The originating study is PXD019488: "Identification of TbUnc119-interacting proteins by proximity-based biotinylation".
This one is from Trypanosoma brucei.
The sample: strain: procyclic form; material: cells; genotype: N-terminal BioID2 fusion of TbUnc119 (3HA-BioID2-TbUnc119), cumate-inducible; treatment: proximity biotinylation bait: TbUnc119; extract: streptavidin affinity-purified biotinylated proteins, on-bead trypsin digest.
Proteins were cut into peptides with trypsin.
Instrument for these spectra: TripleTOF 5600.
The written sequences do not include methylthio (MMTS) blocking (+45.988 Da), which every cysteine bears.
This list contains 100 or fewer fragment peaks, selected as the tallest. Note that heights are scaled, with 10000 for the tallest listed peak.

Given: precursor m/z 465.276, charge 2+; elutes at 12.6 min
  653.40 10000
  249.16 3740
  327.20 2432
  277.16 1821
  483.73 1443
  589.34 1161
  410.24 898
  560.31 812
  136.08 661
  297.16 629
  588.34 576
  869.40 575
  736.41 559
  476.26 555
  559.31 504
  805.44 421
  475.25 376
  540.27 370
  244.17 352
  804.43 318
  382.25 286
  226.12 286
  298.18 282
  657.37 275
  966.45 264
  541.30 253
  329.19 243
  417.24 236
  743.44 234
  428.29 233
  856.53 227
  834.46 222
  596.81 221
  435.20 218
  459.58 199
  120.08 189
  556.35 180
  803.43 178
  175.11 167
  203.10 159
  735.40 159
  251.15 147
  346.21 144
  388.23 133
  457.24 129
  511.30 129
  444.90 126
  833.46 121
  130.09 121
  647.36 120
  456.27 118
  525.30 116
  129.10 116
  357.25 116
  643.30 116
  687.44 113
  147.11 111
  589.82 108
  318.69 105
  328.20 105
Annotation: 147.11 is y1 +K, 244.17 is y2 +P, 357.25 is y3 +L, 428.29 is y4 +A, 556.35 is y5 +Q, 653.40 is y6 +P, 327.20 is y6++, 277.16 is b2 +YI, 129.10 is y1-H2O, 130.09 is y1-NH3, 318.69 is y6-NH3++, 249.16 is a2, 346.21 is a3, 226.12 is int PQ, 297.16 is int PQA, 410.24 is int IPQA, 136.08 is Y immonium
Proposed sequence: YIPQALPK
Est. probability: 99%
PTMs: none
Chemical formula: C45H72N10O11
Calculated mass: 928.5382 Da
Share of listed intensity explained: 62%
Bond coverage: 6 of 7
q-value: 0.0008
Protein match: Uncharacterized protein (Tb03.48K5.60, Q582S6)
Protein's organism: Trypanosoma brucei
Order not shown by the fragments: Y1-I2
Apparently also in the isolation window: KLETSPFIEQAK, 3+, precursor 464.26. Ions: 475.25 is y4, 559.31 is b5, 588.34 is y5, 735.40 is y6, 803.43 is b7